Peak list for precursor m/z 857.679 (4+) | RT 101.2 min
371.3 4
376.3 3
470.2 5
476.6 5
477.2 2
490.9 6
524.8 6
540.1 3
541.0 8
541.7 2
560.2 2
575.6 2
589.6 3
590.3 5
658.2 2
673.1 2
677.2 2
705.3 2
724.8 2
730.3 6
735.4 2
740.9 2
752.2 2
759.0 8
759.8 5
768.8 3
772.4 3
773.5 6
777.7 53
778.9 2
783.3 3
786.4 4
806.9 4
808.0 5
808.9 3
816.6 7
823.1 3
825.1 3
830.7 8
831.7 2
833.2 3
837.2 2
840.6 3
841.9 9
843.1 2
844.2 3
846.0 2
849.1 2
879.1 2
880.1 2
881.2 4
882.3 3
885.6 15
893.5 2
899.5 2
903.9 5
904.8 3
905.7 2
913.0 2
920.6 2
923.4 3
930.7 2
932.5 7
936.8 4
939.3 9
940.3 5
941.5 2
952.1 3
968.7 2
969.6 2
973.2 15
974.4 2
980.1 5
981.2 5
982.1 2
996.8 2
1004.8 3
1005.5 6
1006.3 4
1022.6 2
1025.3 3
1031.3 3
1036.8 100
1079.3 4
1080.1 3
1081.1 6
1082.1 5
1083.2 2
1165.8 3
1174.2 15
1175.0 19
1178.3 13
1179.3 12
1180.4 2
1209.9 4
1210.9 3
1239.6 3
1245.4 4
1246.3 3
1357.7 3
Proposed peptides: {"(tmt)-FC(cam)TGGEAEPSPLGLLLSC(cam)GGNAAPTPGVGQQR": "90%"}
Modified residues: a TMT 6/10/11-plex tag on the N-terminus, carbamidomethylation on C2 and carbamidomethylation on C18; Molecular formula: C143[13C]4H236N41[15N]O48S2; Calculated mass: 3426.6863 Da; Matched intensity: 12%; Protein match: Choline kinase alpha (Chka, O54804)
Ions assigned:
- y24++ or b21++, 1174.2
- b9, 1178.3
- b9 13C, 1179.3
- y9, 939.3
- y11++ or b8++, 541.0
- y9 13C, 940.3
- b6, 881.2
- b7, 952.1

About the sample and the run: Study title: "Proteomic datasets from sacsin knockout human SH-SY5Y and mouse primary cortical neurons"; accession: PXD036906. Sample organism: Mus musculus. Digestion was done with trypsin. Fragmentation mode: CID. MS2 resolution: low (0.5 m/z tolerance).